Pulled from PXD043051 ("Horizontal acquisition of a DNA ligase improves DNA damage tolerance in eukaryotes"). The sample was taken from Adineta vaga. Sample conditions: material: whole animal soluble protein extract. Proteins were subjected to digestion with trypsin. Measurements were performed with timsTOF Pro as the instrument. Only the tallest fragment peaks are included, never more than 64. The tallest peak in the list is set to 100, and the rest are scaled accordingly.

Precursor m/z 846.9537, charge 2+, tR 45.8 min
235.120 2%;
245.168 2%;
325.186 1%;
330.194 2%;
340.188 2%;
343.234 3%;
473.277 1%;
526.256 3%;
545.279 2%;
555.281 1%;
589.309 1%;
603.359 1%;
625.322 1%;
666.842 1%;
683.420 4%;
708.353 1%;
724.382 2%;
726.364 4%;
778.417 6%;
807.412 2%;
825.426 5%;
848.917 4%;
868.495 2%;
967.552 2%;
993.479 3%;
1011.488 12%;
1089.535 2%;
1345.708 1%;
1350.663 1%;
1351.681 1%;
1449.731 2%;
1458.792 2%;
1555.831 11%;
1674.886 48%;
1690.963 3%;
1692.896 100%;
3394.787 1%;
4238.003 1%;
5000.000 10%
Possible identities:
1. HPINTYVGEPIEVPK	near certain, 99%
Calculated mass: 1691.8883 Da; Precursor error: +2.7 ppm; Intensity explained: 66%; Backbone bonds with an ion: 8 of 14; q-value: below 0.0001; Neutral mass: 1691.893 Da; Stretches of unproven order: N4-Y6, G8-E9, P10-E12, P14-K15
Peak identities:
235.120 2% [b2];
245.168 2% [unassigned];
325.186 1% [PIN internal];
330.194 2% [b3-H2O];
340.188 2% [EPI internal];
343.234 3% [y3];
473.277 1% [unassigned];
526.256 3% [unassigned];
545.279 2% [b5-H2O];
555.281 1% [unassigned];
589.309 1% [unassigned];
603.359 1% [unassigned];
625.322 1% [unassigned];
666.842 1% [b12-H2O++];
683.420 4% [unassigned];
708.353 1% [b6-H2O];
724.382 2% [unassigned];
726.364 4% [b6];
778.417 6% [y14++];
807.412 2% [b7-H2O];
825.426 5% [b7];
848.917 4% [unassigned];
868.495 2% [y8];
967.552 2% [y9];
993.479 3% [b9-H2O];
1011.488 12% [b9];
1089.535 2% [unassigned];
1345.708 1% [y12];
1350.663 1% [b12];
1351.681 1% [unassigned];
1449.731 2% [b13];
1458.792 2% [y13];
1555.831 11% [y14];
1674.886 48% [unassigned];
1690.963 3% [unassigned];
1692.896 100% [precursor];
3394.787 1% [unassigned];
4238.003 1% [unassigned];
5000.000 10% [unassigned]